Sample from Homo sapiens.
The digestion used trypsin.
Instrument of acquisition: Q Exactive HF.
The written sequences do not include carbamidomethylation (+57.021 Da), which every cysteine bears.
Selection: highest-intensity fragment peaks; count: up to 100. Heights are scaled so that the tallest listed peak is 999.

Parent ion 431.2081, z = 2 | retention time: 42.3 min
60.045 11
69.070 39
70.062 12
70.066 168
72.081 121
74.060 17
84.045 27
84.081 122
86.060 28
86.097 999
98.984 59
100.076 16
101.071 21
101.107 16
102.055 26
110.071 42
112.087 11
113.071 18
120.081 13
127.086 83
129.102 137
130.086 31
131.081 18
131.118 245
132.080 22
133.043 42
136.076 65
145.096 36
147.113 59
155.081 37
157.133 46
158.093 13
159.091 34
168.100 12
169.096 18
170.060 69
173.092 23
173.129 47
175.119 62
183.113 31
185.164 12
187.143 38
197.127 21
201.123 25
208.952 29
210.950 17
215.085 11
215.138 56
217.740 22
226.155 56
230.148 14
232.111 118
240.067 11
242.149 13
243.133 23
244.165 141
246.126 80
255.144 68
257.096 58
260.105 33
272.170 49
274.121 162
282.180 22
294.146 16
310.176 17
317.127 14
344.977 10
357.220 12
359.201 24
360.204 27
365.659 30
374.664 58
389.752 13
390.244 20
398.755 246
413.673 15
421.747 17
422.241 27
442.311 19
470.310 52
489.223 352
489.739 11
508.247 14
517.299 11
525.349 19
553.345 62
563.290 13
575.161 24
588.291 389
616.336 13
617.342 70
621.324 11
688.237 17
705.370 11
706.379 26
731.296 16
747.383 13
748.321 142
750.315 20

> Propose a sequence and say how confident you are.
ICVGCPR
P(correct): 98%

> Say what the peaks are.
[(70.066, "Imm-P"), (72.081, "Imm-V"), (86.097, "Imm-L/I"), (112.087, "Imm-R-NH3"), (133.043, "Imm-C(cam)"), (158.093, "y1-NH3"), (175.119, "y1"), (232.111, "int(CV-CO)"), (246.126, "a2"), (255.144, "y2-NH3"), (260.105, "int(CV)"), (272.170, "y2"), (274.121, "b2"), (317.127, "int(CVG)"), (374.664, "y6++"), (489.223, "y4"), (588.291, "y5"), (731.296, "y6-NH3"), (748.321, "y6")]

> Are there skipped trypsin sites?
The peptide contains none.

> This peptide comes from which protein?
Kininogen-1 (KNG1, P01042), residues 263 to 269.